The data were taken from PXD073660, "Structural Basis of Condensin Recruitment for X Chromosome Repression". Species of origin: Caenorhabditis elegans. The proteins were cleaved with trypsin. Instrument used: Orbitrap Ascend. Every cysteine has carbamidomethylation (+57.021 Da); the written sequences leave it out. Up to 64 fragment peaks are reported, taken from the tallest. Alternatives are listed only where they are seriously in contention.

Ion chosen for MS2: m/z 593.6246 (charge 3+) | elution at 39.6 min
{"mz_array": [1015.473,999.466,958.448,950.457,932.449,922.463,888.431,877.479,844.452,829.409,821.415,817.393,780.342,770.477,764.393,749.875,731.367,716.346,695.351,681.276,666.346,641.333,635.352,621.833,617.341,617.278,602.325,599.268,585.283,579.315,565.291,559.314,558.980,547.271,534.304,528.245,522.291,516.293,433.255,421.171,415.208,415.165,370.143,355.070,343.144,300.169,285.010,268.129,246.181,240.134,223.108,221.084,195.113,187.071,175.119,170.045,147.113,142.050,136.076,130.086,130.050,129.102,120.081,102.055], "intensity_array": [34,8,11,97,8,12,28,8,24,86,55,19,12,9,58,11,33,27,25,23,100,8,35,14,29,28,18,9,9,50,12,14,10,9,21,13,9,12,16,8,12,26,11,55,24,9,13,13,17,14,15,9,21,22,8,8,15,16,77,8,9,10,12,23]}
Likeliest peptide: RYLTTEGEYSGFEVK - 0.99
Mods: none | Molecular formula: C80H119N19O27 | Precursor error: -0.2 ppm | Matched intensity: 57% | Backbone bonds with an ion: 11 of 14 | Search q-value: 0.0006 | Protein match: Condensin complex subunit capg-1 (capg-1, G5EFJ4) | Protein's organism: Caenorhabditis elegans | Stretches of unproven order: R1-L3, F12-E13
Annotation:
  147.113 y_1 +K
  246.181 y_2 +V
  522.291 y_4 +FE
  579.315 y_5 +G
  666.346 y_6 +S
  829.409 y_7 +Y
  415.208 y_7^2
  958.448 y_8 +E
  1015.473 y_9 +G
  433.255 b_3 +RYL
  534.304 b_4 +T
  635.352 b_5 +T
  764.393 b_6 +E
  821.415 b_7 +G
  950.457 b_8 +E
  129.102 y_1-H2O
  130.086 y_1-NH3
  516.293 b_4-H2O
  617.341 b_5-H2O
  932.449 b_8-H2O
  922.463 a_8
  187.071 internal EG
  421.171 internal SGFE
  102.055 E immonium
  120.081 F immonium
  136.076 Y immonium